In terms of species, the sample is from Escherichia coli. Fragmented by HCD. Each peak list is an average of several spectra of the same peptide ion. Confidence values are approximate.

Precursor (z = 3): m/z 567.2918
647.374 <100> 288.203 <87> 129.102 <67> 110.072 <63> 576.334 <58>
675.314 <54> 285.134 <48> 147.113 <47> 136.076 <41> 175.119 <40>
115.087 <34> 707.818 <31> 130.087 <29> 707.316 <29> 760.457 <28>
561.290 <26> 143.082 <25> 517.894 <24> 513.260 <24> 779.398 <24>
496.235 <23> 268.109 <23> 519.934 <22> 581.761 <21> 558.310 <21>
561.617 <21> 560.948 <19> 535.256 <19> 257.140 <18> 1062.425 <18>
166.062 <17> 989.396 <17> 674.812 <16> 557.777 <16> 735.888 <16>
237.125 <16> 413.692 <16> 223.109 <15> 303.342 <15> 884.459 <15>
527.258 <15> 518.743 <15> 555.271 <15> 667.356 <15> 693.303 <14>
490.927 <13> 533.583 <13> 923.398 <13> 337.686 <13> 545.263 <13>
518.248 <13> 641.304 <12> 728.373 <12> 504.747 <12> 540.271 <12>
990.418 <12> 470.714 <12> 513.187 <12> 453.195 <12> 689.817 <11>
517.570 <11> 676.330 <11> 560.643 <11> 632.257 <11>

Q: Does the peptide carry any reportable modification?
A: None to report.

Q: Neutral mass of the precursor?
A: That works out to 1698.854 Da: (m/z − 1.00728) × 3.

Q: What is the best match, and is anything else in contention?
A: AASHSKDENLATNTIK
Probability: 0.99

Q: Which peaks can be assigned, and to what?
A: 110.072 = immonium H, 115.087 = a2, 129.102 = y1-H2O, 130.087 = y1-NH3, 143.082 = b2, 147.113 = y1, 413.692 = b8++, 470.714 = b9++, 490.927 = y13+++, 518.248 = b10-H2O++, 518.743 = b10-NH3++, 519.934 = y14+++, 527.258 = b10++, 561.290 = parent-H2O+++, 561.617 = parent-NH3+++, 576.334 = y5, 647.374 = y6, 667.356 = y12++, 735.888 = y13++, 760.457 = y7, 779.398 = y14++, 923.398 = b9-NH3